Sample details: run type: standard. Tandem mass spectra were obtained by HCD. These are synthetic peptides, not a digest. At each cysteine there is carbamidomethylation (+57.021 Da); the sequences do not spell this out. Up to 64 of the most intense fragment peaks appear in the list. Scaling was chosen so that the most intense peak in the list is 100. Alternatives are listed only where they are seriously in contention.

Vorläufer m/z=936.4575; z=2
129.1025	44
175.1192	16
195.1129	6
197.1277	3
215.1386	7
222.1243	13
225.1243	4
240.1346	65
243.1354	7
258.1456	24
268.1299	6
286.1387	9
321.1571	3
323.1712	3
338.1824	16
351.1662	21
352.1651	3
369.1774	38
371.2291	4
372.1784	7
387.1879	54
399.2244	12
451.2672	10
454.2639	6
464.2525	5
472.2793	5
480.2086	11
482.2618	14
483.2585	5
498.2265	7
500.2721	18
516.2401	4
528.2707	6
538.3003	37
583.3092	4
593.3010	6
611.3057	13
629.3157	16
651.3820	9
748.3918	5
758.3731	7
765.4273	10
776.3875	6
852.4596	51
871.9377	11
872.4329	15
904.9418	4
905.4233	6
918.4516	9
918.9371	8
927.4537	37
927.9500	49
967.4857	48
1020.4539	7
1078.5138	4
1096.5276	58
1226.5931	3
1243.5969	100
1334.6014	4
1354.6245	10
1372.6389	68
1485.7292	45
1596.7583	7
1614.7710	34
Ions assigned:
ion	m/z
y1 +R	175.1192
y2 +Y	338.1824
y3 +L	451.2672
y4 +S	538.3003
y5 +I	651.3820
y6 +N	765.4273
y7 +S	852.4596
y8 +D	967.4857
y9 +E	1096.5276
y10 +F	1243.5969
y11 +E	1372.6389
y12 +L	1485.7292
y13 +E	1614.7710
y14++ +K	871.9377
b2 +EK	258.1456
b3 +E	387.1879
b4 +L	500.2721
b5 +E	629.3157
b6 +F	776.3875
b7 +E	905.4233
b8 +D	1020.4539
b11 +SNI	1334.6014
y2-NH3	321.1571
y9-H2O	1078.5138
y11-H2O	1354.6245
y13-H2O	1596.7583
b2-H2O	240.1346
b3-H2O	369.1774
b4-H2O	482.2618
b5-H2O	611.3057
b6-H2O	758.3731
a4	472.2793
a6	748.3918
precursor-H2O++	927.4537
precursor-NH3++	927.9500
EL-CO internal	215.1386
EL-H2O internal	225.1243
EL internal	243.1354
KEL internal	371.2291
ELE internal	372.1784
y14++ iso1	872.4329
Putative peptide: EKELEFEDSNISLYR - 99%
PTMs: none
Formula: C82H126N20O30
Precursor mass error: +3.0 ppm
Bonds covered: 14 of 14
Observed mass: 1870.900 Da
Order taken from the database: none